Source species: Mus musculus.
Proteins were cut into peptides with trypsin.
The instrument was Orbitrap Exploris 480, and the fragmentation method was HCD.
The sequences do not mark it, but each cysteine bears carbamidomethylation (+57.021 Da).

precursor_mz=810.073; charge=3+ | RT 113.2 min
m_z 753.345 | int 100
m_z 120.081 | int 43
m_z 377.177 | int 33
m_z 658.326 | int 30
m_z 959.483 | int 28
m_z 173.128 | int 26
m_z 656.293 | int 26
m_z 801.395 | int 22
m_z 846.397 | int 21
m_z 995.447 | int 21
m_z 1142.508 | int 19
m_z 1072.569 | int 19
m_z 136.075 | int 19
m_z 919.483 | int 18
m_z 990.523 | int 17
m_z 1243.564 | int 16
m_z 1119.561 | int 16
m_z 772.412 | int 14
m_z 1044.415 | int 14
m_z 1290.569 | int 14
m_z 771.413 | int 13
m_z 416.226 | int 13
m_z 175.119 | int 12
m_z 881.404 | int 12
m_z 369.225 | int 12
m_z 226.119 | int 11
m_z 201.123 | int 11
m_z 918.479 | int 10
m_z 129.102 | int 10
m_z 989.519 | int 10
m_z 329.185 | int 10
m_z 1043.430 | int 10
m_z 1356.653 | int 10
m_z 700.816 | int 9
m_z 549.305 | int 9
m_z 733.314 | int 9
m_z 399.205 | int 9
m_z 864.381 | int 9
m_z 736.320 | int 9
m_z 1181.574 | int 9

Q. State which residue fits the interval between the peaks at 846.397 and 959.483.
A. The spacing comes out at 113.086. That corresponds to leucine or isoleucine (L/I), residue mass 113.084.

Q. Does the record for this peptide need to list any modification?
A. No.

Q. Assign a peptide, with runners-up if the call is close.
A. LPQYQTDLLLTFNQPPCHSR
Reliability: 0.99
Also possible: n/a

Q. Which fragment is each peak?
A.
175.12 y1
656.29 y5
753.35 y6
377.18 y6^2
881.40 y7
995.45 y8
1142.51 y9
1243.56 y10
1356.65 y11
846.40 b7
959.48 b8
1072.57 b9
736.32 y6-NH3
864.38 y7-NH3
226.12 internal-PQ
733.31 internal-PQYQTD
120.08 imm F
136.08 imm Y

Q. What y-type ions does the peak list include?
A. y1, y5, y6, y7, y8, y9, y10 and y11.

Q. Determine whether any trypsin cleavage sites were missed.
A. No missed sites.

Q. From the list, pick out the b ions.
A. b7, b8 and b9.